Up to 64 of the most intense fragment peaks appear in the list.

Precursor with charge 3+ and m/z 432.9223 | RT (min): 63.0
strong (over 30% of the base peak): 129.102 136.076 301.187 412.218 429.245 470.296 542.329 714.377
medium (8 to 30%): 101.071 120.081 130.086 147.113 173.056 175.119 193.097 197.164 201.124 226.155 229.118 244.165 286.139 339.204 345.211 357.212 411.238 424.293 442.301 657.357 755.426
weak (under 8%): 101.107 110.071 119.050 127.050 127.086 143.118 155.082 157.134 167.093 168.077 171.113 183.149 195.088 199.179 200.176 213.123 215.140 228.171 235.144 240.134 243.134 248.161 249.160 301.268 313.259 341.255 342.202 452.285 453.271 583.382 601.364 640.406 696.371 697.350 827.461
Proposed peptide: KVEILGDIQGPK
P(correct): 0.99
Chemical formula: C58H101N15O18
Error: +0.1 ppm
Explained intensity: 73%
From protein: Pyruvate kinase (PANT1444_LOCUS11186, A0A7S0ENP3)
Residues: 143-154
Stretches of unproven order: K1-V2
Peak labels: Imm-Q = 101.071, a(1) = 101.107, internal GP-CO = 127.086, y(1)-H2O = 129.102, y(1)-NH3 = 130.086, internal LG-CO = 143.118, y(1) = 147.113, internal GP = 155.082, internal LG = 171.113, internal GD = 173.056, a(2) = 200.176, internal VE-CO = 201.124, internal EI-CO = 215.140, y(2)-H2O = 226.155, b(2) = 228.171, internal VE = 229.118, internal EI = 243.134, y(2) = 244.165, internal LGD = 286.139, y(3) = 301.187, b(3)-H2O = 339.204, internal VEI = 342.202, b(3) = 357.212, y(4)-NH3 = 412.218, y(4) = 429.245, a(4) = 442.301, b(4)-H2O = 452.285, b(4)-NH3 = 453.271, b(4) = 470.296, y(5) = 542.329, b(5) = 583.382, b(6) = 640.406, y(6) = 657.357, y(7)-H2O = 696.371, y(7)-NH3 = 697.350, y(7) = 714.377, b(7) = 755.426, y(8) = 827.461

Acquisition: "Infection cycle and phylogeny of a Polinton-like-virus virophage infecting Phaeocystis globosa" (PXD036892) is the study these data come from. Digestion protease: trypsin. Fragmentation: HCD.